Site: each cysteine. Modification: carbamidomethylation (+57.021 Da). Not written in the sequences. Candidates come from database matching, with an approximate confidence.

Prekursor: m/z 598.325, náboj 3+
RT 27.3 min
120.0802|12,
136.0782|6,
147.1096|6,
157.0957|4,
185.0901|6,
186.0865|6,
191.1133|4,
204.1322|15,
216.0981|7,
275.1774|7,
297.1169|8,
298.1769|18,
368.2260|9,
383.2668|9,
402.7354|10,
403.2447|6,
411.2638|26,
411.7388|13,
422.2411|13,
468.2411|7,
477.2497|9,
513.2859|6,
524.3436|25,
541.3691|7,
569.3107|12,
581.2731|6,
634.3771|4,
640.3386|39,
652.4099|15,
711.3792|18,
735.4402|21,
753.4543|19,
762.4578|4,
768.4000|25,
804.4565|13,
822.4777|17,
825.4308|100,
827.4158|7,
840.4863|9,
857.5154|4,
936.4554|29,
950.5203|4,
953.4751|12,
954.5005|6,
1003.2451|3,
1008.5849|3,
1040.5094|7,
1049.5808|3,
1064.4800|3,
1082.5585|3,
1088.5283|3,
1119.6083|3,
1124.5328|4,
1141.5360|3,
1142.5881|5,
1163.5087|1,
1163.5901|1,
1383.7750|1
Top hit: SPIILQTSQGGAAFFAGK (0.99)
Elemental formula: C82H129N21O24
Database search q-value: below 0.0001
Observed mass: 1791.953 Da
Order not fixed by the main ion series: S1-P2, F15-A16, G17-K18
Peak labels:
| m/z | ion |
|---|---|
| 204.1322 | y(2) +GK |
| 422.2411 | y(4) +FA |
| 569.3107 | y(5) +F |
| 640.3386 | y(6) +A |
| 711.3792 | y(7) +A |
| 768.4000 | y(8) +G |
| 825.4308 | y(9) +G |
| 953.4751 | y(10) +Q |
| 477.2497 | y(10) 2+ |
| 1040.5094 | y(11) +S |
| 185.0901 | b(2) +SP |
| 298.1769 | b(3) +I |
| 411.2638 | b(4) +I |
| 524.3436 | b(5) +L |
| 652.4099 | b(6) +Q |
| 753.4543 | b(7) +T |
| 840.4863 | b(8) +S |
| 936.4554 | y(10)-NH3 |
| 1124.5328 | y(12)-NH3 |
| 735.4402 | b(7)-H2O |
| 822.4777 | b(8)-H2O |
| 950.5203 | b(9)-H2O |
| 157.0957 | a(2) |
| 383.2668 | a(4) |
| 186.0865 | int QG |
| 216.0981 | int SQ |
| 120.0802 | imm. F |

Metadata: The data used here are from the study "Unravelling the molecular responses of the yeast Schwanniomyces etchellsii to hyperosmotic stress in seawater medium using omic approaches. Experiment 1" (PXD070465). Schwanniomyces etchellsii was grown in freshwater-based (YPD) or seawater-based (SW-YPD) medium and sampled at different growth stages. Proteomes were compared to find molecular features behind its halotolerance. Proteins were proteolysed with trypsin. MS used: TripleTOF 6600+.